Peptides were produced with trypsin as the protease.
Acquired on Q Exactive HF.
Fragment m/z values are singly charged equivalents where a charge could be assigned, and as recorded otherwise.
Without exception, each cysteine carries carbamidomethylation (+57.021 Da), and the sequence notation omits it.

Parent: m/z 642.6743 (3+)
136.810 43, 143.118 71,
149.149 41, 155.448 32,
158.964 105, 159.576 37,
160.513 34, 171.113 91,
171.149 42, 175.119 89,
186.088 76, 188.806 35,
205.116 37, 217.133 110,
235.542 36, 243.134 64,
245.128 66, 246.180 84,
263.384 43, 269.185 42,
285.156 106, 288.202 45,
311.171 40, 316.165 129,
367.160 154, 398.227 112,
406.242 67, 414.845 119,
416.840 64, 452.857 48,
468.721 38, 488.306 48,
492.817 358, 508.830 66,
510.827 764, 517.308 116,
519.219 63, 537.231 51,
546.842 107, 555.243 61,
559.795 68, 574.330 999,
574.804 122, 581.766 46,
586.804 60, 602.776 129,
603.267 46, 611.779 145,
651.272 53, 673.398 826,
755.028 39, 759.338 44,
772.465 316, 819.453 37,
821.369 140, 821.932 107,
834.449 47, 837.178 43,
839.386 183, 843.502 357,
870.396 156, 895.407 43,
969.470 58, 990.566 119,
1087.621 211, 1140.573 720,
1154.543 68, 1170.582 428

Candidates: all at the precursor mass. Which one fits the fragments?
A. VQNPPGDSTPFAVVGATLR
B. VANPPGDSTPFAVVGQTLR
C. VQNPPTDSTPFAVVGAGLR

B, namely VANPPGDSTPFAVVGQTLR. Matched b and y ions stand at 3 for A, 13 for B and 4 for C.

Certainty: firm
Identified fragments: 143.118 is a2; 171.113 is b2; 175.119 is y1; 186.088 is internal AN; 217.133 is internal PF-CO; 245.128 is internal PF; 285.156 is b3; 288.202 is y2; 316.165 is internal PFA; 367.160 is internal PPGD; 517.308 is y4; 555.243 is internal PPGDST; 574.330 is y5; 673.398 is y6; 772.465 is y7; 821.369 is b9-H2O; 839.386 is b9; 843.502 is y8; 990.566 is y9; 1087.621 is y10; 1154.543 is b12